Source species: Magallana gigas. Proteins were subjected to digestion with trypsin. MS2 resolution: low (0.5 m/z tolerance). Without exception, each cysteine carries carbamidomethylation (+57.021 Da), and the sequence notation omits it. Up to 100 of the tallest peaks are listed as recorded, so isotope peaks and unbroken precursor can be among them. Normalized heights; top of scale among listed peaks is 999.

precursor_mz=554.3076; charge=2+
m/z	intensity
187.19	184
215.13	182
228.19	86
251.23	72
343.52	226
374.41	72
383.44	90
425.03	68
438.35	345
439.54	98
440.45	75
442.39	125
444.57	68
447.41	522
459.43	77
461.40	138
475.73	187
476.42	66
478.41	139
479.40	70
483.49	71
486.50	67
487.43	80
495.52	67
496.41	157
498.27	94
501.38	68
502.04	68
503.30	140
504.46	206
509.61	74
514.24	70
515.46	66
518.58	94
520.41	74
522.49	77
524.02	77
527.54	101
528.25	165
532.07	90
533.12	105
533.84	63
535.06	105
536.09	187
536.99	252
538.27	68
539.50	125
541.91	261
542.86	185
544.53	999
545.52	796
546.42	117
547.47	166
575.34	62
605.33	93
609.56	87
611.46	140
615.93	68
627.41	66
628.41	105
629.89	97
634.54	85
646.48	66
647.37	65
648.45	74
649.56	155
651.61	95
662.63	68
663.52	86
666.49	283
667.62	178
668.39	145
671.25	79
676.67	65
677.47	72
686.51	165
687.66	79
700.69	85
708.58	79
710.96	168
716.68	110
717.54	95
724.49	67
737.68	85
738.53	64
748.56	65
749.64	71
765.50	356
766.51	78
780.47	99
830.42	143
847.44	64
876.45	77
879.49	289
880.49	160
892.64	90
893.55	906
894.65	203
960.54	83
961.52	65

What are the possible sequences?
* TIQVYELNK | 99%

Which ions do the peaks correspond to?
374.41: y3 +LNK | 503.30: y4 +E | 666.49: y5 +Y | 765.50: y6 +V | 383.44: y6^2 | 893.55: y7 +Q | 447.41: y7^2 | 215.13: b2 +TI | 442.39: b4 +QV | 605.33: b5 +Y | 847.44: b7 +EL | 648.45: y5-H2O | 876.45: y7-NH3 | 438.35: y7-H2O^2 | 830.42: b7-NH3 | 187.19: a2 | 766.51: y6 iso1 | 894.65: y7 iso1

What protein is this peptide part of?
non-specific serine/threonine protein kinase (A0A8W8IFC9), residues 1382 to 1390 (not unique: other genes encoding it, 1).

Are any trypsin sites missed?
Zero missed sites.

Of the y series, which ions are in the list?
y3, y4, y5, y6 and y7.

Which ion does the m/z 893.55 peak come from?
At m/z 893.55 the ion is y7, which denotes the last 7 residues (QVYELNK), charge 1+.